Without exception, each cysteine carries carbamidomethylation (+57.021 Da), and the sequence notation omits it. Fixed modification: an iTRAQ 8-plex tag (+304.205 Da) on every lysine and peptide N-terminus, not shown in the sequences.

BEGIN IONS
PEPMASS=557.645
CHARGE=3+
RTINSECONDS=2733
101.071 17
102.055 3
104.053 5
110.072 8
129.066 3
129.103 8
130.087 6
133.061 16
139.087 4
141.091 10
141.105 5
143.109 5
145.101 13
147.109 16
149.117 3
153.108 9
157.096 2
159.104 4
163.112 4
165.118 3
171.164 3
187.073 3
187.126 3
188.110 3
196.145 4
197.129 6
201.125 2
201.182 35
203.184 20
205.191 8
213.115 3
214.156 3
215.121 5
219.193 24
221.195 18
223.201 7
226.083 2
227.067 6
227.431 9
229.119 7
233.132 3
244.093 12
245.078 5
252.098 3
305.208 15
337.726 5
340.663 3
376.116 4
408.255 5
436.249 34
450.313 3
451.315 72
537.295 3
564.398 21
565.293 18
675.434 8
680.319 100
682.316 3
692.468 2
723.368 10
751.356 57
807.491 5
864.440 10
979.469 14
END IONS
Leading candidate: MEDEIQGLK (70%) / MEDEIGQLK (15%)
These differ by one swap of neighbours.
Assignments for the leading candidate: 101.07 (immonium Q), 102.06 (immonium E), 104.05 (immonium M), 305.21 (whole tag), 408.26 (a1), 436.25 (b1), 451.32 (y1), 537.30 (a2), 564.40 (y2), 565.29 (b2), 680.32 (b3)

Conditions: organism=Capra hircus. Protease for the digest: trypsin. Acquired on Q Exactive HF.